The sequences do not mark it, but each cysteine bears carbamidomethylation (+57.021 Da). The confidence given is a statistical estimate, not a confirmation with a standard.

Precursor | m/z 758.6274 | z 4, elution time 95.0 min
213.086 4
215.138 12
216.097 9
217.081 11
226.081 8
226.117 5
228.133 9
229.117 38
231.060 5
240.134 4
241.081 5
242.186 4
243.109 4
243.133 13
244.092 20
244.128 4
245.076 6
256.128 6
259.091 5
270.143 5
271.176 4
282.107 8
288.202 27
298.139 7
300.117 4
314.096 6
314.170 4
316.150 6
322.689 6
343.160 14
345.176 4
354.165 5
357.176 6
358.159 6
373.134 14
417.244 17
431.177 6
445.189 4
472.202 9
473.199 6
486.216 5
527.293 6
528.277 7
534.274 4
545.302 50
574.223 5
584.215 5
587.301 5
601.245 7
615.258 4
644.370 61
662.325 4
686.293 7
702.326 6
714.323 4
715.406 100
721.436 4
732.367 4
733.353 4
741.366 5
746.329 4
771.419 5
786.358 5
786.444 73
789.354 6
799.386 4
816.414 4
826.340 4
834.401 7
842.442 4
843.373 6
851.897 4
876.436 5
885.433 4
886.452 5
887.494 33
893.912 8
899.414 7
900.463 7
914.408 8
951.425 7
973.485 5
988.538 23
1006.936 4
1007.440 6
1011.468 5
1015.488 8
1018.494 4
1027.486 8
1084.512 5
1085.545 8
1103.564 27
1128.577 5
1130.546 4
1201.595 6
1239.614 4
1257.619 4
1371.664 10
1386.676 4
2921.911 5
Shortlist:
1. DLNEELEALKSELEDSLDTTAAVQELR, high
Modifications: none; Calculated mass: 3030.4881 Da; Intensity explained: 74%; Bonds covered: 18 of 26; Stretches of unproven order: D1-L2, K10-E12, L13-L17, L26-R27
Peak identities: y2+ = 288.202; y3+ = 417.244; y4+ = 545.302; y5+ = 644.370; y5++ = 322.689; y6+ = 715.406; y7+ = 786.444; y8+ = 887.494; y9+ = 988.538; y10+ = 1103.564; b2+ = 229.117; b3+ = 343.160; b4+ = 472.202; b5+ = 601.245; b6+ = 714.323; b7+ = 843.373; b8+ = 914.408; b9+ = 1027.486; b12+ = 1371.664; y2-NH3+ = 271.176; y4-H2O+ = 527.293; y4-NH3+ = 528.277; y10-H2O+ = 1085.545; b5-NH3+ = 584.215; b7-NH3+ = 826.340; b16-H2O++ = 899.414; int EL-CO = 215.138; int NE-CO = 216.097; int SE = 217.081; int NE-H2O = 226.081; int TAA-H2O = 226.117; int LN = 228.133; int EE-H2O = 241.081; int LK = 242.186; int EL = 243.133; int NE = 244.092; int TAA = 244.128; int ED = 245.076; int EE = 259.091; int DSL-H2O = 298.139; int LEA = 314.170; int DSL = 316.150; int KSE = 345.176; int LNE = 357.176; int LED = 358.159; int NEE = 373.134; int DSLD = 431.177; int LEDS = 445.189; int LNEE = 486.216

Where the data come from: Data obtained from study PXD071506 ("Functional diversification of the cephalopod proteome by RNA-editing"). Species listed for the study: Homo sapiens and Doryteuthis pealeii. Digested with trypsin. The spectra come from Orbitrap Exploris 480, and fragmentation was by HCD.